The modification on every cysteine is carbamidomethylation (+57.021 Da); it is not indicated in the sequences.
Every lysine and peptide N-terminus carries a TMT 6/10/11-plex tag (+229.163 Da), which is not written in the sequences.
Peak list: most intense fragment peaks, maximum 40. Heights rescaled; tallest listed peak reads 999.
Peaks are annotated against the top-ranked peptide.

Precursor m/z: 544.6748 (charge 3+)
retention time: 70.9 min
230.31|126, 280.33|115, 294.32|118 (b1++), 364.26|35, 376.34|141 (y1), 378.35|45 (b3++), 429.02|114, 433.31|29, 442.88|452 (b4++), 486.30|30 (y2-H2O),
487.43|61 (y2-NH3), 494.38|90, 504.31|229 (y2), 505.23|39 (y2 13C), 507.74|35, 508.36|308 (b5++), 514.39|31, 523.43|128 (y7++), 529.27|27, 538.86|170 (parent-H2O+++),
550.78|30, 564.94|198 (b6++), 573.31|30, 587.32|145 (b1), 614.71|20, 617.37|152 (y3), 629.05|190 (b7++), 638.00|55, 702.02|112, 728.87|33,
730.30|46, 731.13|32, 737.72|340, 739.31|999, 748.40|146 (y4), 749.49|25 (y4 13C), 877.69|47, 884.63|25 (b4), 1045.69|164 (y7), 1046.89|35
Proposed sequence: KPAQ(+0.98)MLQK [very high]
PTMs: deamidation on Q4
Monoisotopic mass: 1631.0049 Da
Precursor mass error: -1.4 ppm
Explained intensity: 54%
Bonds covered: 6 of 7
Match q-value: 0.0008
Protein match: Ribosomal protein L28 (PAPYR_7201, A0ABQ8UG46)
Position in protein: 74-81
Taxon: Paratrimastix pyriformis
Observed mass: 1631.003 Da
Order not shown by the fragments: P2-A3

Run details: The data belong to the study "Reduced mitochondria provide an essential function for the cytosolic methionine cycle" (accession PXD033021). The specimen is from Paratrimastix pyriformis. Recorded for this sample: material: cells; tmt channels: differential centrifugation subcellular fractions (LOPIT). Proteins were subjected to digestion with trypsin. How were the spectra acquired? On Orbitrap Fusion, using CID. The fragment scans are low resolution (about ±0.5 m/z).